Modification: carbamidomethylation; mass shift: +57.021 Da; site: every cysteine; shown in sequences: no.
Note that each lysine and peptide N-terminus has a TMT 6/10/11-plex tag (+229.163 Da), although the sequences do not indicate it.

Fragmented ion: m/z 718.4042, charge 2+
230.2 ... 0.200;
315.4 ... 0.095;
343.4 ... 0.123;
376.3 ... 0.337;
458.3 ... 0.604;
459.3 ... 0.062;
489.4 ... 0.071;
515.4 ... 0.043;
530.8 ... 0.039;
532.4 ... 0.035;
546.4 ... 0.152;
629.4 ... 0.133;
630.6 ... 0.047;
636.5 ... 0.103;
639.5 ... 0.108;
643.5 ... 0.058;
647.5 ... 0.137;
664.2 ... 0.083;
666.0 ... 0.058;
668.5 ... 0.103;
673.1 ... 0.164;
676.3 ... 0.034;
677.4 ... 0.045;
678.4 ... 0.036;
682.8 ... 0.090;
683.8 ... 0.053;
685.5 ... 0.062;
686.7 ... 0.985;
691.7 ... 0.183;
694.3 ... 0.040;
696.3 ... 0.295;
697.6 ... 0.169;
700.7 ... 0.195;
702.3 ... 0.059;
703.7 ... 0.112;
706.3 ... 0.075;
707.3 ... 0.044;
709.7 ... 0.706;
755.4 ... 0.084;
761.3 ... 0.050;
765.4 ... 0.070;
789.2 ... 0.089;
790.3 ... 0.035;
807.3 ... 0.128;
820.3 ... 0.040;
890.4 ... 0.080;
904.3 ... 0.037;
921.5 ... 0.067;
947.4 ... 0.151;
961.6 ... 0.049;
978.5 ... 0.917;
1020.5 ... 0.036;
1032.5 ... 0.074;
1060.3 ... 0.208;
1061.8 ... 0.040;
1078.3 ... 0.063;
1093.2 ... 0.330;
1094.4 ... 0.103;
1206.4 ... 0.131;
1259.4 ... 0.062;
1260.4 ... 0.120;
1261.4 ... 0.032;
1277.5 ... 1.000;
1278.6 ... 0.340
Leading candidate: IN(deam)GNCTGIK, probability 99%
Calculated mass: 1434.7906 Da
Backbone bonds with an ion: 8 of 8
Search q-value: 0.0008
Measured neutral mass: 1434.794 Da
Order not fixed by the main ion series: none
Assigned peaks: 315.4 -> a(1) or y(4)-18^2+; 343.4 -> b(1); 376.3 -> y(1); 458.3 -> b(2); 459.3 -> b(2) M+1; 489.4 -> y(2); 515.4 -> b(3); 546.4 -> y(3); 629.4 -> b(4); 647.5 -> y(4); 709.7 -> prec-18^2+; 761.3 -> a(5); 890.4 -> b(6); 921.5 -> y(6); 947.4 -> b(7); 961.6 -> y(7)-17; 978.5 -> y(7); 1032.5 -> a(8)

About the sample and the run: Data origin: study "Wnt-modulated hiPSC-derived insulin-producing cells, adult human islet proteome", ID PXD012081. Organism: Homo sapiens. Conditions of this sample: run type: fraction series; material: hiPSC-derived pancreatic endocrine cells and adult pancreatic islets (mixed in TMT pool); extract: basic pH reversed-phase peptide fraction. Proteins were proteolysed with trypsin. Which instrument and fragmentation? Orbitrap Fusion and CID. Fragments were measured at unit resolution, so match them within 0.5 m/z.